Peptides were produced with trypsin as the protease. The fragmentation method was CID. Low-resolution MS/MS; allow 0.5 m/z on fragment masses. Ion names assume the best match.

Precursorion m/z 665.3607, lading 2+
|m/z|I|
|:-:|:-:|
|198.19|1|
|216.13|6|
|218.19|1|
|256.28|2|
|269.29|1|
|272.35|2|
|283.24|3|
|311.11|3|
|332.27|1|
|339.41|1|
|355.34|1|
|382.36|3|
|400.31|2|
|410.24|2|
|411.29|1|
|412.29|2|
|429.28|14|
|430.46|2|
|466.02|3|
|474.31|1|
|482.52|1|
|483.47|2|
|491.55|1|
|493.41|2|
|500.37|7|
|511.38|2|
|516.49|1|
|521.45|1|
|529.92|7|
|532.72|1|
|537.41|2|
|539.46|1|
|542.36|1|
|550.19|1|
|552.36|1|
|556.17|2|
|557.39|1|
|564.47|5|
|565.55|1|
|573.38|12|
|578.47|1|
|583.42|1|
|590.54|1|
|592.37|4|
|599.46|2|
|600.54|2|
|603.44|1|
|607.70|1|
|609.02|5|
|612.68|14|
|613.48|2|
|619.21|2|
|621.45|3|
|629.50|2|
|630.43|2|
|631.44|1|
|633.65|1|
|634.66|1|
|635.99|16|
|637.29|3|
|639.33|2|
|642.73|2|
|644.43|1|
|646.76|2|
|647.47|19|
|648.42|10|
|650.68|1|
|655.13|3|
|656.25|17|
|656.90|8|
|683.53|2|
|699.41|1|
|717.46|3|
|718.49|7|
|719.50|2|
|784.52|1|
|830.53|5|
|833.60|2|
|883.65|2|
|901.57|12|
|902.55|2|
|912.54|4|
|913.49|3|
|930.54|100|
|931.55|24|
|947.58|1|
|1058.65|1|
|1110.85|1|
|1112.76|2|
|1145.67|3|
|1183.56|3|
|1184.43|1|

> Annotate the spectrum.
b4-18 = 382.36 | y4-17 = 412.29 | y4 = 429.28 | y4 isotope = 430.46 | y9^2+ = 466.02 | y5 = 500.37 | y10^2+ = 529.92 | y11-18^2+ = 564.47 | y11^2+ = 573.38 | b12^2+ = 592.37 | y12^2+ = 609.02 | y6-18 = 629.50 | y6 = 647.47 | y6 isotope = 648.42 | parent-18^2+ = 656.25 | y7 = 718.49 | y7 isotope = 719.50 | b8 = 830.53 | b9 = 901.57 | b9 isotope = 902.55 | y9-18 = 912.54 | y9 = 930.54 | y9 isotope = 931.55 | y11 = 1145.67 | b12 = 1183.56 | b12 isotope = 1184.43

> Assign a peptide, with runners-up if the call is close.
LASKPDAFAPNAK [confident, 99%]

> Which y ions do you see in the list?
y4, y5, y6, y7, y9, y10, y11 and y12.

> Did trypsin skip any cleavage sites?
No.

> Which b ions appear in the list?
b8, b9 and b12.